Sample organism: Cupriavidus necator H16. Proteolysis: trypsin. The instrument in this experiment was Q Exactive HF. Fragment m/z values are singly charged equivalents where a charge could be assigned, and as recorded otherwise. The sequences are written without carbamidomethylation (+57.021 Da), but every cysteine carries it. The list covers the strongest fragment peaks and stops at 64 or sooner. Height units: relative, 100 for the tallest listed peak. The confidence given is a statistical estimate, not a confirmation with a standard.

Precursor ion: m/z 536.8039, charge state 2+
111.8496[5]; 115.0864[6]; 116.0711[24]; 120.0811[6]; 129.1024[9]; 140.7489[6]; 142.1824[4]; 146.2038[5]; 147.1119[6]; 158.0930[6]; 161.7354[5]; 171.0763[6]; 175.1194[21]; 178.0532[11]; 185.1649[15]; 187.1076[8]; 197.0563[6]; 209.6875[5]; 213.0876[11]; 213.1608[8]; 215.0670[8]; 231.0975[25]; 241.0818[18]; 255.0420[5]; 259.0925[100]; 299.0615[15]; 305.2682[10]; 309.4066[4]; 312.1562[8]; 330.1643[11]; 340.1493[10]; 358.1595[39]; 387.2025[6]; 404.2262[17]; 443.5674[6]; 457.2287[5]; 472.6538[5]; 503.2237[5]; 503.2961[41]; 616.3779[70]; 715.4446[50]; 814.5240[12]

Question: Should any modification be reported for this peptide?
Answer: Yes, it carries acetylation on the N-terminus.

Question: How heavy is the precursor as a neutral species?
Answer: The neutral mass is 1071.593 Da, from (m/z − 1.00728) × 2.

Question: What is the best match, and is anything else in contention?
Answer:
1. [Acetyl]-TDVVIVSAAR | 99%

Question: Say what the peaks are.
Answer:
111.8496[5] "unknown"; 115.0864[6] "unknown"; 116.0711[24] "a1"; 120.0811[6] "unknown"; 129.1024[9] "unknown"; 140.7489[6] "unknown"; 142.1824[4] "unknown"; 146.2038[5] "unknown"; 147.1119[6] "unknown"; 158.0930[6] "y1-NH3"; 161.7354[5] "unknown"; 171.0763[6] "unknown"; 175.1194[21] "y1"; 178.0532[11] "unknown"; 185.1649[15] "int VI-CO"; 187.1076[8] "int VS"; 197.0563[6] "unknown"; 209.6875[5] "unknown"; 213.0876[11] "unknown"; 213.1608[8] "int VI"; 215.0670[8] "unknown"; 231.0975[25] "a2"; 241.0818[18] "b2-H2O"; 255.0420[5] "unknown"; 259.0925[100] "b2"; 299.0615[15] "unknown"; 305.2682[10] "unknown"; 309.4066[4] "unknown"; 312.1562[8] "unknown"; 330.1643[11] "a3"; 340.1493[10] "b3-H2O"; 358.1595[39] "b3"; 387.2025[6] "y4-NH3"; 404.2262[17] "y4"; 443.5674[6] "unknown"; 457.2287[5] "b4"; 472.6538[5] "unknown"; 503.2237[5] "unknown"; 503.2961[41] "y5"; 616.3779[70] "y6"; 715.4446[50] "y7"; 814.5240[12] "y8"

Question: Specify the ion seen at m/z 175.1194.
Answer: Assignment for m/z 175.1194: y1, i.e. the last residue (R), charge 1+.

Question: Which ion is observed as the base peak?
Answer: The peak at m/z 259.0925 belongs to b2, i.e. the first 2 residues (TD), charge 1+.